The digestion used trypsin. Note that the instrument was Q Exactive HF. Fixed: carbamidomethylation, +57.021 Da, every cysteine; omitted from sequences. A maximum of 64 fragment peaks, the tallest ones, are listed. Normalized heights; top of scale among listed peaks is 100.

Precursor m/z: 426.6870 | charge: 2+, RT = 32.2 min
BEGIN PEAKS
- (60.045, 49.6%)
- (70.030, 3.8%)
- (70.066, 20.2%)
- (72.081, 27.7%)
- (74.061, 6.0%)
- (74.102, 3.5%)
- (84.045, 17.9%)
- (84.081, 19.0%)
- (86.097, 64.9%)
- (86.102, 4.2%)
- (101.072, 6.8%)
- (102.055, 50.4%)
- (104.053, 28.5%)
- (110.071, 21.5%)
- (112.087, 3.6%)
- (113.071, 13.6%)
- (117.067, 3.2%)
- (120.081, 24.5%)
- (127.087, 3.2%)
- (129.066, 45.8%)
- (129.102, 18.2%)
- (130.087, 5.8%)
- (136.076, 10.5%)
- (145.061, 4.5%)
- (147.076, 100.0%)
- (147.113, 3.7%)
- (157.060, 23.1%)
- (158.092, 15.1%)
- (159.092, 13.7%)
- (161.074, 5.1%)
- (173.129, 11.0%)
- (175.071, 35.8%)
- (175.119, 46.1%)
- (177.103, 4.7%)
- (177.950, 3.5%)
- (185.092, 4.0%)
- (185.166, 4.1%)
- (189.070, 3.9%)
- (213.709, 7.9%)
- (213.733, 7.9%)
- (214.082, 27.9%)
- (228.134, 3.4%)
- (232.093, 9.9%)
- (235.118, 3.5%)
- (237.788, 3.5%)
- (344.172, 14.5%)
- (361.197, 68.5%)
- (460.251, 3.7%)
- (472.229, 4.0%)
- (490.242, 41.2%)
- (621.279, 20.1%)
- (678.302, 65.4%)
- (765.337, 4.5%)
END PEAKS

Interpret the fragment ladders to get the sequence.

Neutral mass 851.359 Da (precursor m/z 426.6870, 2+).

y ladder, starting at 19.018 for water plus a proton, read from the C-terminus:
y1 175.119: +156.101 = R
y2 361.197: +186.078 = W
y3 490.242: +129.045 = E
y4 621.279: +131.037 = M
y5 678.302: +57.023 = G
y6 765.337: +87.035 = S
Spacing between the final y ion and MH+: 87.03 = S

b series, N-terminal residue first, counted from a proton (1.007):
b2 175.071: +174.064 = perhaps S + S
b3 232.093: +57.022 = G

The matched peptide reads SSGMEWR and has a calculated mass of 851.360 Da.

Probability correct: 99%
Ion assignments: 60.045 is a1; 84.045 is E-H2O immonium; 102.055 is E immonium; 104.053 is M immonium; 112.087 is R-NH3 immonium; 117.067 is internal SG-CO; 145.061 is internal SG; 147.076 is a2; 157.060 is b2-H2O; 158.092 is y1-NH3; 159.092 is W immonium; 161.074 is internal GM-CO; 175.071 is b2; 175.119 is y1; 189.070 is internal GM; 214.082 is b3-H2O; 232.093 is b3; 344.172 is y2-NH3; 361.197 is y2; 472.229 is y3-H2O; 490.242 is y3; 621.279 is y4; 678.302 is y5; 765.337 is y6